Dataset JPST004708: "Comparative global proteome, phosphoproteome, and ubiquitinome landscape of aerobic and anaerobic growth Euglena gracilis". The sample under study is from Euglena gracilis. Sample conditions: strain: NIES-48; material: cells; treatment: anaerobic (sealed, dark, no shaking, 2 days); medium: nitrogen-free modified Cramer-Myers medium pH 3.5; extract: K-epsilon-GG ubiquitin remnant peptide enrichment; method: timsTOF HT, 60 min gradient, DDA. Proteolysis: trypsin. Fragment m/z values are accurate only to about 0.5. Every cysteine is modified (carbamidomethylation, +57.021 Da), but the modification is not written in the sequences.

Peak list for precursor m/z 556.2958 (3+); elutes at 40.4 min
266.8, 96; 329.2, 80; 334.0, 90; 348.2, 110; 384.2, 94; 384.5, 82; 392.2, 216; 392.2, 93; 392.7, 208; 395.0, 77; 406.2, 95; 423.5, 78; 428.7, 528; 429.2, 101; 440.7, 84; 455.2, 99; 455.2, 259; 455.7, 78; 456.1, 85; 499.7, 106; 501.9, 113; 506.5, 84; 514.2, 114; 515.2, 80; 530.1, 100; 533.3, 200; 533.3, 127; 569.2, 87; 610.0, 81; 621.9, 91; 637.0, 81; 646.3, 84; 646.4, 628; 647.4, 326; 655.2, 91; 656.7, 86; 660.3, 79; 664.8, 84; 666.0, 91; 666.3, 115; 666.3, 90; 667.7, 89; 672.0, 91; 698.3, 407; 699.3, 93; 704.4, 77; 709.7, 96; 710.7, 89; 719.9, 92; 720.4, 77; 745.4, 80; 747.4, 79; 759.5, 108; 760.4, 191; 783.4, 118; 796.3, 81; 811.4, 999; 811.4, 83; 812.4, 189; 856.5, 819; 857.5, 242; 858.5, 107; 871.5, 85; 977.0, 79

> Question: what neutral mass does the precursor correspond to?
First m/z − 1.00728, then × 3: 1665.866 Da.

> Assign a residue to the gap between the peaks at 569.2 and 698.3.
The step is 129.1; glutamate (E) has residue mass 129.0 and matches it.

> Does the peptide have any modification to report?
Yes. Reportable: oxidation on M6.

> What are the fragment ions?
[(811.4, "b8"), (856.5, "y8"), (646.4, "y6"), (428.7, "y8^2"), (698.3, "b7"), (647.4, "y6 iso1"), (857.5, "y8 iso1"), (533.3, "y5"), (759.5, "y7"), (455.2, "b9^2"), (406.2, "b8^2"), (699.3, "b7 iso1"), (569.2, "b6"), (329.2, "y3-H2O"), (720.4, "y13^2")]

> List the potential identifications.
GGLGHM[Oxidation]EIPLIADVTK
Certainty: 98%

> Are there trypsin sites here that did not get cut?
None were missed.

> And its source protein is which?
thioredoxin-dependent peroxiredoxin (prx1, W8VZ53), residues 91 to 106.